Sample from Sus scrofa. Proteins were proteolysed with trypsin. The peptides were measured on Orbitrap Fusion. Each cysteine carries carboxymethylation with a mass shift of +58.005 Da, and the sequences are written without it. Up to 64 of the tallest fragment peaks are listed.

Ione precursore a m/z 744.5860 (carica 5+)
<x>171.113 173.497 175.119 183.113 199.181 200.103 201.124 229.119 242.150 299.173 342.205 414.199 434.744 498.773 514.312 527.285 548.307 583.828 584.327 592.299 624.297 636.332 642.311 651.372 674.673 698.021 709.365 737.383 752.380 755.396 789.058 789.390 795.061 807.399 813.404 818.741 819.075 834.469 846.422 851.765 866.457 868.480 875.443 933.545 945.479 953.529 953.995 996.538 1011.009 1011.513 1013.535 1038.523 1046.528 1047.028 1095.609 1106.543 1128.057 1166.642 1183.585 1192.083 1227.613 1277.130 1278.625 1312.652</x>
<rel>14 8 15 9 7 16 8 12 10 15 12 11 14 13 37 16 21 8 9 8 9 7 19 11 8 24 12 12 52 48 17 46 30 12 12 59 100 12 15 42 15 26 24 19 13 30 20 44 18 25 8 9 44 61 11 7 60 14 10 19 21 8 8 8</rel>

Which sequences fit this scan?
LDIGQDLIQVAVAQYADTVRPEFYFNTHPNKR
Conf.: near certain
Close rivals: nothing close

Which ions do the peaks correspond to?
internal IG at 171.11, y1 at 175.12, internal AQ at 200.10, a2 at 201.12, b2 at 229.12, internal IQ at 242.15, internal IGQ at 299.17, b3 at 342.21, internal DIGQ at 414.20, y4 at 514.31, b5 at 527.29, b6-H2O at 624.30, b6 at 642.31, y5 at 651.37, y17+++ at 698.02, b7-H2O at 737.38, y18+++ at 752.38, b7 at 755.40, y19+++ at 795.06, y20+++ at 818.74, y20+++ iso1 at 819.08, y21+++ at 851.77, y7 at 866.46, b8 at 868.48, y22+++ at 875.44, b9 at 996.54, y16++ at 1011.01, y16++ iso1 at 1011.51, y8 at 1013.54, y17++ at 1046.53, y17++ iso1 at 1047.03, b10 at 1095.61, y18++ at 1128.06, b11 at 1166.64, y19-NH3++ at 1183.59, y19++ at 1192.08, y20++ at 1227.61, y21++ at 1277.13, y22++ at 1312.65